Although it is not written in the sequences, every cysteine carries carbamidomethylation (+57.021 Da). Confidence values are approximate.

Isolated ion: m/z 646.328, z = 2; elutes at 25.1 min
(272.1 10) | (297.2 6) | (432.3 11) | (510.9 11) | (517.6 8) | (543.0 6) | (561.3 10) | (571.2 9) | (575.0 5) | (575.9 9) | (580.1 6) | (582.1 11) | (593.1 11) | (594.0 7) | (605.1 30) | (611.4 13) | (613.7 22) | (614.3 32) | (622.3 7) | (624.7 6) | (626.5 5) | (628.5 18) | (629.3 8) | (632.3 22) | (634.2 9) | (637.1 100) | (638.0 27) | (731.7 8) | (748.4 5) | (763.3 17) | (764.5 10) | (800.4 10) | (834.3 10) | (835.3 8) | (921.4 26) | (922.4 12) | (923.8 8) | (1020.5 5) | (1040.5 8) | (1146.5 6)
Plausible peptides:
#1 AAEVSAMAEREK | very high, 99%
Mods: none | Elemental formula: C52H90N16O20S | Monoisotopic mass: 1290.6238 Da | Share of listed intensity explained: 50% | Backbone bonds with an ion: 7 of 11 | Order not fixed by the main ion series: A1-E3, R10-K12
Matched peaks: p-18^2 at 637.1, y5-18 at 614.3, y8 at 921.4, y5 at 632.3, y6 at 763.3, y8 13C at 922.4, y9^2 at 510.9, y3 at 432.3, y4 at 561.3, y7 at 834.3, b3 at 272.1, y6 13C at 764.5, y9 at 1020.5

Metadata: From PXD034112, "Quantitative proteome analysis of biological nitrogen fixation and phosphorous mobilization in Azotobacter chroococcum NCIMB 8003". The sample: organism: Azotobacter chroococcum; strain: NCIMB 8003; material: cells. The peptides result from digestion with trypsin. The instrument in this experiment was Orbitrap Fusion; ions were fragmented by CID. Fragments were measured at unit resolution, so match them within 0.5 m/z.